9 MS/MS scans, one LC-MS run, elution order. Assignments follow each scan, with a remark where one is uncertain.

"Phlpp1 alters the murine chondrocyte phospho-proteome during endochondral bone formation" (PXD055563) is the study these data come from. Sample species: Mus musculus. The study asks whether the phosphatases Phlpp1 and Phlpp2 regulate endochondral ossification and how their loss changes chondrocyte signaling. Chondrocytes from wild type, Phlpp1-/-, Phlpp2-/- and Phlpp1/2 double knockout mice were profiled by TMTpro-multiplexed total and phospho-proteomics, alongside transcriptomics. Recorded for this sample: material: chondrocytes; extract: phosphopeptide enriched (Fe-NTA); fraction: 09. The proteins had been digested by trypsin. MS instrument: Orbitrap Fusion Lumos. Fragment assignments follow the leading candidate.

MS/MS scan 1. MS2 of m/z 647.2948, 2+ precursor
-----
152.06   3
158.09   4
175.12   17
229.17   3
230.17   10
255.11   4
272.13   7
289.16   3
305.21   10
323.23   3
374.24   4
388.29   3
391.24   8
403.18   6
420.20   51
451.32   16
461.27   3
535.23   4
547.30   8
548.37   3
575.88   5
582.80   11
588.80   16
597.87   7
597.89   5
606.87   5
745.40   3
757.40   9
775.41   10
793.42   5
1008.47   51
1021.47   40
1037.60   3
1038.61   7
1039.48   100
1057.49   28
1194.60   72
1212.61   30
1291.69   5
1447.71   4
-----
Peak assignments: y1 (175.12), y2 (289.16), y3 (420.20), y4 (535.23), y1-NH3 (158.09), y2-NH3 (272.13), y3-NH3 (403.18), b2-H3PO4 (461.27), tag ion (305.21)
Match: (+304.21)-S(+79.97)SSLDMNR
Confidence: favoured
Other candidates: (+304.21)-SS(+79.97)SLDMNR (outside chance); (+304.21)-SSS(+79.97)LDMNR (outside chance)
Precursor neutral mass: 1292.575 Da

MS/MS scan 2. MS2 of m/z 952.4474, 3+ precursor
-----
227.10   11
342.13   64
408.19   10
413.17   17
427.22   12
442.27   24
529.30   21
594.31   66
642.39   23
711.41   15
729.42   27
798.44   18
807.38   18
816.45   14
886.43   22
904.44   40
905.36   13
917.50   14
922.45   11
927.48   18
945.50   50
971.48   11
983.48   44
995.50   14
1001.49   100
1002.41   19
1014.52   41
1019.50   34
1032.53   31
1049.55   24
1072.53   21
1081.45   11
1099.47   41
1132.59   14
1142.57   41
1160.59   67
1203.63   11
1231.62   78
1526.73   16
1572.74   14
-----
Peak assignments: y5 (594.31), y8 (905.36), y9 (1002.41), y10 (1099.47), b1 (442.27), b2 (529.30), b3 (642.39), b4 (729.42), b5 (816.45), b6 (945.50), b7 (1032.53), b8 (1160.59), b9 (1231.62), b12 (1572.74), y8-H3PO4 (807.38), y9-H3PO4 (904.44), y10-H3PO4 (1001.49), y10-H2O (1081.45), y11-H3PO4 (1072.53), y15-H3PO4 (1526.73), b4-H2O (711.41), b5-H2O (798.44), b6-H2O (927.48), b7-H2O (1014.52), b8-H2O (1142.57), a6 (917.50), a8 (1132.59), a9 (1203.63), internal PE (227.10), internal PED (342.13), internal APED (413.17)
Match: (+304.21)-HSLSSESQAPEDIAPPGSS(+79.97)PHANR
Confidence: probable
Other candidates: (+304.21)-HSLSSESQAPEDIAPPGS(+79.97)SPHANR (outside chance)
Chemical formula: C110[13C]7H185N34[15N]2O45P | Error: -0.1 ppm | Precursor neutral mass: 2854.320 Da

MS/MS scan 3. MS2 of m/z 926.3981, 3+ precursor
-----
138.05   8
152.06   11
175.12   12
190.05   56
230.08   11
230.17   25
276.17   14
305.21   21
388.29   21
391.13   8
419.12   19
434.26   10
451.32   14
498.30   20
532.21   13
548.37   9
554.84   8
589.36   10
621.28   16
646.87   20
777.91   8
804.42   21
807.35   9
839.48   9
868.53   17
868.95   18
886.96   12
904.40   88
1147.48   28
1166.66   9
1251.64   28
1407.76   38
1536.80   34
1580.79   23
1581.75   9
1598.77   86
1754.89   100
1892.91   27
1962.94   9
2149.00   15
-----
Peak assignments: y1 (175.12), y2 (276.17), y5 (621.28), y7 (807.35), y8 (904.40), y11 (1147.48), y15 (1892.91), b1 (190.05), b3 (419.12), b4 (532.21), a3 (391.13), tag ion (305.21)
Match: (+42.01)-M(+15.99)DNLGES(+79.97)PTDK(+304.21)GGEPGESEETR
Confidence: probable
Other candidates: none
Chemical formula: C102[13C]7H175N28[15N]2O50PS | Error: +0.6 ppm | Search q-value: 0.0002 | Precursor neutral mass: 2776.172 Da

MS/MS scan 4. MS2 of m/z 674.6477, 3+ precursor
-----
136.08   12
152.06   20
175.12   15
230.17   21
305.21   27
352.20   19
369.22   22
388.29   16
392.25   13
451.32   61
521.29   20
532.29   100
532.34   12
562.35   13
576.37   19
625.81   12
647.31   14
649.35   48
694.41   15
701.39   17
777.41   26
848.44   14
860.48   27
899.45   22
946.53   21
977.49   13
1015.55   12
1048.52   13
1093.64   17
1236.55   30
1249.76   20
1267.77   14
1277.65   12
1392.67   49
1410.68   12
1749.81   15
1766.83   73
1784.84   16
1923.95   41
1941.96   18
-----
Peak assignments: y1 (175.12), y3 (369.22), y4 (532.29), y5 (647.31), b6 (946.53), y3-NH3 (352.20), b7-H3PO4 (1015.55), b9-H3PO4 (1277.65), b10-H3PO4 (1392.67), immonium Y (136.08), tag ion (305.21)
Match: (+304.21)-ARPTTDS(+79.97)FDDYPPR
Confidence: probable
Other candidates: none
Chemical formula: C79[13C]7H130N21[15N]2O31P | Error: -0.2 ppm | Precursor neutral mass: 2020.921 Da

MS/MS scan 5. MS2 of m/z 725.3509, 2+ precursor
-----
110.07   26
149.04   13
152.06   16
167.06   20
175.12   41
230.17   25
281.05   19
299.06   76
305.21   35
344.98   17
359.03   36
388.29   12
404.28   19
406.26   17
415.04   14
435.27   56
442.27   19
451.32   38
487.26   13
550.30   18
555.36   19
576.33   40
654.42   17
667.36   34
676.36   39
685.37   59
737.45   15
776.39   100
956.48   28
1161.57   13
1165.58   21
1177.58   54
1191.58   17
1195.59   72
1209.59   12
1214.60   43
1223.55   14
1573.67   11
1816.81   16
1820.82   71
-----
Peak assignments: y1 (175.12), y3 (435.27), y4 (550.30), y6 (776.39), b1 (406.26), b3-H3PO4 (576.33), precursor-H3PO4(2+) (676.36), tag ion (305.21)
Match: (+304.21)-TST(+79.97)PEDFIR
Confidence: favoured
Other candidates: (+304.21)-TS(+79.97)TPEDFIR (outside chance)
Precursor neutral mass: 1448.687 Da

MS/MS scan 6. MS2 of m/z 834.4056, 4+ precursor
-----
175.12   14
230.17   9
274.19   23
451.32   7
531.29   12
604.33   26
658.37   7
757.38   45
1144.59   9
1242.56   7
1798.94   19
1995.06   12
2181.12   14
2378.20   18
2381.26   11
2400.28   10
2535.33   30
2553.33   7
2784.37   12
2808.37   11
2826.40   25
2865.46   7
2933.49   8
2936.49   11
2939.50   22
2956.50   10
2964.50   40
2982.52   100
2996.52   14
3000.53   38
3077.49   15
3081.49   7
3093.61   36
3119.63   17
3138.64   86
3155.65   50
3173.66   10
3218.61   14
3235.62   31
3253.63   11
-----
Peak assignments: y1 (175.12), y2 (274.19), y4 (531.29), y6 (757.38), b8 (1242.56), y9-H3PO4(2+) (658.37), y13-H3PO4 (1798.94), y15-H3PO4 (1995.06), y17-H3PO4 (2181.12), y20-H3PO4 (2535.33), b3-H3PO4 (604.33), b8-H3PO4 (1144.59)
Match: (+304.21)-ETS(+79.97)PTRGEPVPAWEGK(+304.21)S(+79.97)PEQEVR
Confidence: favoured
Other candidates: (+304.21)-ET(+79.97)SPTRGEPVPAWEGK(+304.21)S(+79.97)PEQEVR (outside chance)
Precursor neutral mass: 3333.593 Da

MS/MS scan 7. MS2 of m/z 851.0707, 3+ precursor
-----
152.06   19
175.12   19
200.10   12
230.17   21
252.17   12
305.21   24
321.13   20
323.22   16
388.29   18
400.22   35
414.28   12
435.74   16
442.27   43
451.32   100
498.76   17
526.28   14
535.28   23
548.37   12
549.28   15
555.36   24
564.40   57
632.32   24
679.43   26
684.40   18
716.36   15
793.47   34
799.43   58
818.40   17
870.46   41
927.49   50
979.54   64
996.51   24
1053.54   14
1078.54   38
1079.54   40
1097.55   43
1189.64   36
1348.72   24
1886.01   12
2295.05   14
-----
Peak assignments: y1 (451.32), y2 (564.40), y3 (679.43), y4 (793.47), y6 (979.54), b1 (442.27), b2 (555.36), b3 (684.40), b4 (799.43), b4(2+) (400.22), b5 (870.46), b5(2+) (435.74), b6 (927.49), b7-H3PO4 (996.51), b7-H3PO4(2+) (498.76), b8-H3PO4 (1097.55), b8-H3PO4(2+) (549.28), a1 (414.28), tag ion (305.21)
Match: (+304.21)-HLEDAGS(+79.97)TPS(+79.97)IGENDLK(+304.21)
Confidence: favoured
Other candidates: (+304.21)-HLEDAGST(+79.97)PS(+79.97)IGENDLK(+304.21) (outside chance)
Precursor neutral mass: 2550.190 Da

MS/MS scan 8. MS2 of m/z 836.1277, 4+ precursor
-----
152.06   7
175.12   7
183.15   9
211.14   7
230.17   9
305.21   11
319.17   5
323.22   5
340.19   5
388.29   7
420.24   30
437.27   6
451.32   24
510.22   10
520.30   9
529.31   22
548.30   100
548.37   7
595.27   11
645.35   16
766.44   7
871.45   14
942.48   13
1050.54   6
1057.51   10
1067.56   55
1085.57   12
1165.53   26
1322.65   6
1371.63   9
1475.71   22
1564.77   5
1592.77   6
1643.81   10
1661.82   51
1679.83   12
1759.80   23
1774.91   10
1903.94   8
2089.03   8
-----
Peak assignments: y1 (175.12), y3 (319.17), y5 (529.31), y10 (1165.53), b1 (420.24), b2 (548.30), b3 (645.35), b5 (871.45), b6 (942.48), b7 (1057.51), b10 (1371.63), y10-H3PO4 (1067.56), y16-H3PO4 (1759.80), a2 (520.30), internal LP-CO (183.15), internal LP (211.14), internal ELP (340.19), internal PPEAD (510.22), tag ion (305.21)
Match: (+304.21)-DQPPEADGQELPLEAS(+79.97)DPESRS(+79.97)PLSGR
Confidence: favoured
Other candidates: (+304.21)-DQPPEADGQELPLEAS(+79.97)DPES(+79.97)RSPLSGR (outside chance)
Precursor neutral mass: 3340.482 Da

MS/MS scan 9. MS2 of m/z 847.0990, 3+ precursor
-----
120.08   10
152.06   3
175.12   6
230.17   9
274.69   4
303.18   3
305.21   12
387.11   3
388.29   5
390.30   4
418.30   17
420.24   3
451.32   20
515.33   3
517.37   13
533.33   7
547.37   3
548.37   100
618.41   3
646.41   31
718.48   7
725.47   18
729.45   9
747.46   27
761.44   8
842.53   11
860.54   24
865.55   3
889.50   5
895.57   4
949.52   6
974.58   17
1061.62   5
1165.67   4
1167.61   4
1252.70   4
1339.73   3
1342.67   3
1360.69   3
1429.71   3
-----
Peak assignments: y1 (451.32), y2 (548.37), y2(2+) (274.69), y4 (718.48), y5 (865.55), b1 (418.30), b2 (517.37), b3 (646.41), b4 (747.46), b5 (860.54), b6 (974.58), b7 (1061.62), b4-H2O (729.45), b5-H2O (842.53), b10-H3PO4 (1360.69), a1 (390.30), a3 (618.41), immonium F (120.08), tag ion (305.21)
Match: (+304.21)-IVETINSDS(+79.97)DSEFGIPK(+304.21)
Confidence: favoured
Other candidates: (+304.21)-IVETINSDSDS(+79.97)EFGIPK(+304.21) (outside chance)
Precursor neutral mass: 2538.275 Da